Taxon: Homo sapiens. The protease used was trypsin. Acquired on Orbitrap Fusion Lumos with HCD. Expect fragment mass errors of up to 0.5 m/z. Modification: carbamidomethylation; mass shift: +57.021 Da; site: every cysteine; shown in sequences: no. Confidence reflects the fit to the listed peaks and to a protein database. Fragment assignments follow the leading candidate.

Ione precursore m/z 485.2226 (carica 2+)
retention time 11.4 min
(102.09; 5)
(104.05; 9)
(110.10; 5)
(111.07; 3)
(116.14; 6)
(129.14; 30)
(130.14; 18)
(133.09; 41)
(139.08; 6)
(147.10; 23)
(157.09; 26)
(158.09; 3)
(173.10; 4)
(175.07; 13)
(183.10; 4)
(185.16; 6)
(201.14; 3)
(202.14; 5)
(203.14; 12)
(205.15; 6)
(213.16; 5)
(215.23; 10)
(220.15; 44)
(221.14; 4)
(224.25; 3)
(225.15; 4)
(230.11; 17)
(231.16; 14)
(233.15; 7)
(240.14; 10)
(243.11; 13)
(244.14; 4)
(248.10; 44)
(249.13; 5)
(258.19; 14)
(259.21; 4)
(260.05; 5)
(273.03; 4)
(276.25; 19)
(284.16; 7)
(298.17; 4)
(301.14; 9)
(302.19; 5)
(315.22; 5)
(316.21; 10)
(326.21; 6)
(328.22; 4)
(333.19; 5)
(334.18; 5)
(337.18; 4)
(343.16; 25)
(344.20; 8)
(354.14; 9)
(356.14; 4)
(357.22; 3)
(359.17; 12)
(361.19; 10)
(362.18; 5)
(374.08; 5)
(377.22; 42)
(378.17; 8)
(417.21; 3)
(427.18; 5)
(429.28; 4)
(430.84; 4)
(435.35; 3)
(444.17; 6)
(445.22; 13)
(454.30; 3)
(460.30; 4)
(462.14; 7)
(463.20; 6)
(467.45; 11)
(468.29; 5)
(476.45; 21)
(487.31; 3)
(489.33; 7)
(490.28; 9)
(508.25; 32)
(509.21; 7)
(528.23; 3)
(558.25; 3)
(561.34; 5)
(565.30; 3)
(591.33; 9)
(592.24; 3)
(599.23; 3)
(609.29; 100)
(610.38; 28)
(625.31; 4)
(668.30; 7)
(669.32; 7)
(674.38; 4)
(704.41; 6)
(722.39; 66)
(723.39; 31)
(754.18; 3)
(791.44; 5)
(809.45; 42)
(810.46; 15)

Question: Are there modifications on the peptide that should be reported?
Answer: No, nothing to report.

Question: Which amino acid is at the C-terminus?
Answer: K, that is, lysine.

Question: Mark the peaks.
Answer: 104.05 M immonium | 129.14 y1-H2O | 133.09 a1 | 147.10 y1 | 220.15 a2 | 230.11 b2-H2O | 248.10 b2 | 258.19 y2-H2O | 276.25 y2 | 333.19 a3 | 343.16 b3-H2O | 359.17 y3-H2O | 361.19 b3 | 377.22 y3 | 378.17 y3 isotope | 444.17 b4-H2O | 462.14 b4 | 476.45 prec-H2O²⁺ | 490.28 y4-H2O | 508.25 y4 | 509.21 y4 isotope | 591.33 y5-H2O | 609.29 y5 | 610.38 y5 isotope | 704.41 y6-H2O | 722.39 y6 | 723.39 y6 isotope | 791.44 y7-H2O | 809.45 y7 | 810.46 y7 isotope

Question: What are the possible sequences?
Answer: CSITMTEK (0.99)

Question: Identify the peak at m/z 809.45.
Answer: m/z 809.45 corresponds to y7, i.e. the last 7 residues (SITMTEK), charge 1+.

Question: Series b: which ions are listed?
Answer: b2, b3 and b4.

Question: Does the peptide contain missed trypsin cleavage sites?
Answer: No missed cleavages.